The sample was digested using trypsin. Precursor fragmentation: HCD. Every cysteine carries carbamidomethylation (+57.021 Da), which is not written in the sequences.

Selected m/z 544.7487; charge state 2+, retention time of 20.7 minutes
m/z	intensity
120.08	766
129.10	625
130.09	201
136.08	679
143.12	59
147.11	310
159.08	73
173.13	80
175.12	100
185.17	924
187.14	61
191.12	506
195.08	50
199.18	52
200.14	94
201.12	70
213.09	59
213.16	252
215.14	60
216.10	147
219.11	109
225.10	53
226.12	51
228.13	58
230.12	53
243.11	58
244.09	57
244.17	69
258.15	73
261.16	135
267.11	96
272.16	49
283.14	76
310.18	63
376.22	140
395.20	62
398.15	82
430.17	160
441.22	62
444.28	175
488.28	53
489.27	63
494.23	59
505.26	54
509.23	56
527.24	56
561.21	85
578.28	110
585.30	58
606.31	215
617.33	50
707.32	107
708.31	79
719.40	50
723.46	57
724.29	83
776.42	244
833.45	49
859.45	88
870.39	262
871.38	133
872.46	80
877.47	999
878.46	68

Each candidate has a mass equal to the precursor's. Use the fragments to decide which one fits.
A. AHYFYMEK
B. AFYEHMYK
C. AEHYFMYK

Option: B; peptide: AFYEHMYK.

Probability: 0.99
Annotation:
120.08	imm. F
136.08	imm. Y
129.10	y1-H2O
191.12	a2
147.11	y1
870.39	y6
130.09	y1-NH3
430.17	internal YEH
578.28	y4
219.11	b2
707.32	y5
398.15	internal EHM
310.18	y2
441.22	y3
509.23	y7++
Another precursor seems to contribute: VITGLTETQK, charge 2, m/z 545.31; its peaks: b2 213.16, y3 376.22, y4 505.26, y5 606.31, y6 719.40, y7 776.42, y8 877.47